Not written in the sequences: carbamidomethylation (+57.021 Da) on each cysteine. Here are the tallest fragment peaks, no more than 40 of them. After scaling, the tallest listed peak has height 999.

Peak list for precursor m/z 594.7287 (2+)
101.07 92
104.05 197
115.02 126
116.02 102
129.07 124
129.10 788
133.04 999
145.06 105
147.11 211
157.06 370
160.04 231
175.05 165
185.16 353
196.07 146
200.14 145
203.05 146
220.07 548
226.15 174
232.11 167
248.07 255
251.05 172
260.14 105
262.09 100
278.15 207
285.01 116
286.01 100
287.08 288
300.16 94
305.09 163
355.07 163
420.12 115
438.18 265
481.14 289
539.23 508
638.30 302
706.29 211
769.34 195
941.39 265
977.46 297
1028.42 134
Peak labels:
imm. M 104.05
y1-H2O 129.10
a1 133.04
internal SG 145.06
y1 147.11
a2 220.07
b2 248.07
y2-H2O 260.14
internal TC 262.09
y2 278.15
b3-H2O 287.08
b3 305.09
b4 420.12
y3 438.18
y4 539.23
y5 638.30
y6 769.34
y8 941.39
y9 1028.42
Interpretation: CSGDMVTCMK - confident, 99%
Modifications: only the fixed ones | Calculated mass: 1187.4443 Da | Bonds covered: 9 of 9 | Order not fixed by the main ion series: none

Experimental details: Sampled organism(s): Salmo salar. Sample conditions: material: blood serum. Digestion of the proteins employed trypsin. MS2 spectra: HCD, acquired on Q Exactive.